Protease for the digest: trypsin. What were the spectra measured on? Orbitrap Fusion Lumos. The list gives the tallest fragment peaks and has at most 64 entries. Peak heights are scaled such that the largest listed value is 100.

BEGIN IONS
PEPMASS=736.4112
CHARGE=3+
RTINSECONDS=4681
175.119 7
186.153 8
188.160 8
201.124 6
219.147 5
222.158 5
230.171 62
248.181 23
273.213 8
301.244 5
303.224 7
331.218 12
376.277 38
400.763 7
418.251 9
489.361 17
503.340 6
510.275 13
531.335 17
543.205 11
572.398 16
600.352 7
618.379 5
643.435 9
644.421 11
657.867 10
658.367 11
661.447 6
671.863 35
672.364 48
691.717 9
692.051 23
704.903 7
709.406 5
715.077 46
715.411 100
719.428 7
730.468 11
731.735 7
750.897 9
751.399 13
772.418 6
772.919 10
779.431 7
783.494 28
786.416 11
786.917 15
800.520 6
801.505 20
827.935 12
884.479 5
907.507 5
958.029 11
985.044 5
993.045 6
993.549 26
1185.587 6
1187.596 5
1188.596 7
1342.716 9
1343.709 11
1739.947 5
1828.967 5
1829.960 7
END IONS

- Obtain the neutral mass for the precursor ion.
  Multiplying (m/z − 1.00728) by 3 gives a neutral mass of 2206.212 Da.

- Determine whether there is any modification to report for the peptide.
  Yes, record a TMT 6/10/11-plex tag on the N-terminus, oxidation on M15 and a TMT 6/10/11-plex tag on K17.

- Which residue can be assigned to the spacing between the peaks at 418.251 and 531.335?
  With a residue mass of 113.084, leucine or isoleucine (L/I) matches the gap of 113.084.

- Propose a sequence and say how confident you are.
  [TMT6plex]-TSILRPGGSEDASAM[Oxidation]LK[TMT6plex]
P(correct): 99%

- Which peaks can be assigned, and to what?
  tag ion 230.17
a1 303.22
b1 331.22
y1 376.28
b5++ 400.76
b2 418.25
y2 489.36
a3 503.34
b3 531.34
PGGSED internal 543.21
y3-CH4SO 572.40
y4-CH4SO 643.44
b4 644.42
b11++ 671.86
b11++ iso1 672.36
precursor-CH4SO+++ 715.08
precursor-CH4SO+++ iso1 715.41
y5-CH4SO 730.47
b13++ 750.90
b13++ iso1 751.40
b5-NH3 783.49
b14++ 786.42
b14++ iso1 786.92
b5 800.52
y6-CH4SO 801.51
b11 1342.72
y12-CH4SO 1343.71

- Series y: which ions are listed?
  y1 and y2.